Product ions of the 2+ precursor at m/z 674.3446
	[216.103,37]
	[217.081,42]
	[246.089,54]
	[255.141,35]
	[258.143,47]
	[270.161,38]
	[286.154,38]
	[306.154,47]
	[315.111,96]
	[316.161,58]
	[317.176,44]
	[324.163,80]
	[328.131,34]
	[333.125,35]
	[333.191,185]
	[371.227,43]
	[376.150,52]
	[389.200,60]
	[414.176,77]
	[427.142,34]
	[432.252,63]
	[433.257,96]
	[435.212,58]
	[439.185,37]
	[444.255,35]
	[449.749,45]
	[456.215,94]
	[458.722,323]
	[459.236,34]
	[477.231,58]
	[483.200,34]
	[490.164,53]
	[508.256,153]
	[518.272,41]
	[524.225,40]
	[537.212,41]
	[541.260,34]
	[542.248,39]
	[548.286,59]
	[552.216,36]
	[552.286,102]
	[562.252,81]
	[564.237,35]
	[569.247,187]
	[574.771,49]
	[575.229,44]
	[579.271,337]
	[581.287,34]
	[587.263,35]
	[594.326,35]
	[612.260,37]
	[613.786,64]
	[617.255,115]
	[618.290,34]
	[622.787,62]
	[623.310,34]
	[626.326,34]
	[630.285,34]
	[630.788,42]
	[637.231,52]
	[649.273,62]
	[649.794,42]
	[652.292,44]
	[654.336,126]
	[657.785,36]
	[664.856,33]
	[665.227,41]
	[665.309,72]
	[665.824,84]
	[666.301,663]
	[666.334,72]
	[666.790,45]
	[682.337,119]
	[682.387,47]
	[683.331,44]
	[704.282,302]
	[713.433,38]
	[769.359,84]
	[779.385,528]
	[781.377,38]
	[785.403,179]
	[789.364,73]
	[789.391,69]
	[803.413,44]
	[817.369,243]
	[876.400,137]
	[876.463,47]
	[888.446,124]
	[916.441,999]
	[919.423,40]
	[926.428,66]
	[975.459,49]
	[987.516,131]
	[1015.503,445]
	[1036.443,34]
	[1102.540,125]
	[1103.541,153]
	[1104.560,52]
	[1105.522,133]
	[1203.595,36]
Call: RTEDDSLVVWK - high
Molecular formula: C59H94N16O20; Calculated mass: 1346.6830 Da; Intensity explained: 32%; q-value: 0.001; Measured neutral mass: 1346.675 Da; Stretches of unproven order: R1-D5, W10-K11
Marked peaks: 333.191 y2, 617.255 b5, 704.282 b6, 817.369 b7, 916.441 b8, 458.722 b8++, 1015.503 b9, 508.256 b9++, 316.161 y2-NH3, 713.433 y6-H2O, 888.446 a8, 987.516 a9
Apparently also in the isolation window: NMSVHLSPC(cam)FR, 2+, precursor 674.32. Ions: 246.089 b2, 333.125 b3, 569.247 b5, 579.271 y4, 666.301 y5, 682.337 b6, 779.385 y6, 1102.540 y9

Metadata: Taxon: Homo sapiens. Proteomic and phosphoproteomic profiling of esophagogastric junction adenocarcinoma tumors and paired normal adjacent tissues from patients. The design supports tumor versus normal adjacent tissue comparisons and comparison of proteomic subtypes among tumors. Recorded for this sample: material: esophagogastric junction tissue. Digestion: trypsin. Acquired on autoflex.